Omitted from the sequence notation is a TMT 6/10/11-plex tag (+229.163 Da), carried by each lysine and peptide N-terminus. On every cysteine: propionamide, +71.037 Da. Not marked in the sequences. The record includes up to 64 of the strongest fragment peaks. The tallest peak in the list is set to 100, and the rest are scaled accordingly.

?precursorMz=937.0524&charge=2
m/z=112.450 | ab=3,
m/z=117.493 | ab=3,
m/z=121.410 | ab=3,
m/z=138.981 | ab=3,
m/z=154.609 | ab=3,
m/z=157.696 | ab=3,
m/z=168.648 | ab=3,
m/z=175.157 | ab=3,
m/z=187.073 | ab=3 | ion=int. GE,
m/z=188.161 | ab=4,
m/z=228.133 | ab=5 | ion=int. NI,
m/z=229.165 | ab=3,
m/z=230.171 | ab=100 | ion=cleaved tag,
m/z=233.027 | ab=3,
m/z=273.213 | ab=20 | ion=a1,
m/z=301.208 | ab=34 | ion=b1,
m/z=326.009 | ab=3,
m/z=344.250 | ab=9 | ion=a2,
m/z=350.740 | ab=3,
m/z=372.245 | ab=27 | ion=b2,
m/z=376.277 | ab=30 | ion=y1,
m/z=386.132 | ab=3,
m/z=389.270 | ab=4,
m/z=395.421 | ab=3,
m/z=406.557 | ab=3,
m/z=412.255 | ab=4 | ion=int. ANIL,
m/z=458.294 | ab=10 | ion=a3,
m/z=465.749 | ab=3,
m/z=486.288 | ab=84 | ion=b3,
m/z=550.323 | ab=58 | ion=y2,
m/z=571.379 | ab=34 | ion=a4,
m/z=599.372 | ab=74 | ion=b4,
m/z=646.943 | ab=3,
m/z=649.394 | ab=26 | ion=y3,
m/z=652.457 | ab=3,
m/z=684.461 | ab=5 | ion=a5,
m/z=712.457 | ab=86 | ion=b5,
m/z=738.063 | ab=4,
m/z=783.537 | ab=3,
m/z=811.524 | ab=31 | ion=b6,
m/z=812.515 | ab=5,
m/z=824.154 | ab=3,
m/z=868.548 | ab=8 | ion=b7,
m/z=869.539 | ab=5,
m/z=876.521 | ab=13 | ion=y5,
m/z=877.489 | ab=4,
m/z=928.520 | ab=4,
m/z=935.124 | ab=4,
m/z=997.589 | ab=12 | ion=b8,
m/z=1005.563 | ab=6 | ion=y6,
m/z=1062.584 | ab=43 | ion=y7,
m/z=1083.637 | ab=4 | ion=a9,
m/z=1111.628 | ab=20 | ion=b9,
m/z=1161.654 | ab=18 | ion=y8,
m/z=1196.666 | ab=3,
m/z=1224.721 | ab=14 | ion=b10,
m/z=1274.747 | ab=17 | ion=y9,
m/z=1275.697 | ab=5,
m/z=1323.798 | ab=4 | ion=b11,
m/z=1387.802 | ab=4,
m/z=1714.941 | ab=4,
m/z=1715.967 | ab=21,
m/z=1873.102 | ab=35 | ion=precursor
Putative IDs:
* AANILVGENLVCK [0.99]
Mods: only the fixed ones | Elemental formula: C77[13C]8H147N19[15N]2O23S | Precursor mass error: -0.3 ppm | Cleavages seen: 12 of 12 | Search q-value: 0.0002 | Taxon: Mus musculus | Observed mass: 1872.090 Da | Order not shown by the fragments: none

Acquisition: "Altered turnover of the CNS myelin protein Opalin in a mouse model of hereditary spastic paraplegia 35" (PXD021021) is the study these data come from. Organism of origin: Mus musculus. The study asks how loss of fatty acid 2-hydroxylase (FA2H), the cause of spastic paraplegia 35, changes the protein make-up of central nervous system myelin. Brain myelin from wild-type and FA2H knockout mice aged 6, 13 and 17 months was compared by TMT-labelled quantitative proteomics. Conditions of this sample: material: brain myelin; mixed conditions: wild type and FA2H knockout at 6, 13 and 17 months. The sample was digested using trypsin. What were the spectra measured on? LTQ Orbitrap Velos. Processing: isotope clusters collapsed and converted to charge 1; other peaks left as measured.